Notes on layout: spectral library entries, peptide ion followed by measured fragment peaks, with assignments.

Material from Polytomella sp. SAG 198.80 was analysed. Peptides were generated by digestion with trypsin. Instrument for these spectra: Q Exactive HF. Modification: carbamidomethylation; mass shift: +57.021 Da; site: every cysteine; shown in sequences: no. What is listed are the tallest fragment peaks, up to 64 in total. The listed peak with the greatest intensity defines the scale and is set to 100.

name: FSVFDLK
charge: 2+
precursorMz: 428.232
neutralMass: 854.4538
ms2:
  - mz: 103.054
    intensity: 2
  - mz: 110.071
    intensity: 1
  - mz: 120.080
    intensity: 80
    assignment: "imm(F)"
  - mz: 130.065
    intensity: 2
  - mz: 130.086
    intensity: 6
    assignment: "y1-NH3"
  - mz: 136.075
    intensity: 2
  - mz: 141.102
    intensity: 1
  - mz: 147.112
    intensity: 14
    assignment: "y1"
  - mz: 157.133
    intensity: 2
  - mz: 159.092
    intensity: 3
  - mz: 159.112
    intensity: 8
    assignment: "internal-SV-CO"
  - mz: 162.091
    intensity: 6
  - mz: 175.118
    intensity: 4
  - mz: 177.102
    intensity: 4
  - mz: 181.082
    intensity: 1
  - mz: 183.062
    intensity: 1
  - mz: 187.107
    intensity: 10
    assignment: "internal-SV"
  - mz: 189.102
    intensity: 2
  - mz: 197.128
    intensity: 2
  - mz: 199.106
    intensity: 1
  - mz: 201.122
    intensity: 2
  - mz: 203.127
    intensity: 1
  - mz: 207.112
    intensity: 19
    assignment: "a2"
  - mz: 208.952
    intensity: 5
  - mz: 215.139
    intensity: 3
  - mz: 217.097
    intensity: 3
    assignment: "b2-H2O"
  - mz: 219.148
    intensity: 4
    assignment: "internal-VF-CO"
  - mz: 227.175
    intensity: 2
  - mz: 233.163
    intensity: 16
  - mz: 235.107
    intensity: 11
    assignment: "b2"
  - mz: 239.090
    intensity: 3
  - mz: 242.186
    intensity: 6
    assignment: "y2-H2O"
  - mz: 247.143
    intensity: 5
    assignment: "internal-VF"
  - mz: 260.195
    intensity: 45
    assignment: "y2"
  - mz: 261.159
    intensity: 4
  - mz: 262.000
    intensity: 3
  - mz: 263.103
    intensity: 9
    assignment: "internal-FD"
  - mz: 276.142
    intensity: 2
  - mz: 294.180
    intensity: 4
  - mz: 298.135
    intensity: 3
  - mz: 316.164
    intensity: 15
    assignment: "b3-H2O"
  - mz: 331.678
    intensity: 3
  - mz: 334.174
    intensity: 8
    assignment: "b3"
  - mz: 348.192
    intensity: 4
  - mz: 359.027
    intensity: 20
  - mz: 362.168
    intensity: 29
    assignment: "internal-VFD"
  - mz: 375.222
    intensity: 25
    assignment: "y3"
  - mz: 404.227
    intensity: 4
  - mz: 408.900
    intensity: 5
  - mz: 447.254
    intensity: 6
  - mz: 449.200
    intensity: 24
    assignment: "internal-SVFD"
  - mz: 463.229
    intensity: 6
    assignment: "b4-H2O"
  - mz: 475.258
    intensity: 6
  - mz: 494.294
    intensity: 12
  - mz: 517.296
    intensity: 9
  - mz: 522.290
    intensity: 64
    assignment: "y4"
  - mz: 534.287
    intensity: 11
  - mz: 593.361
    intensity: 28
  - mz: 621.357
    intensity: 46
    assignment: "y5"
  - mz: 708.389
    intensity: 100
    assignment: "y6"
Match probability: 99%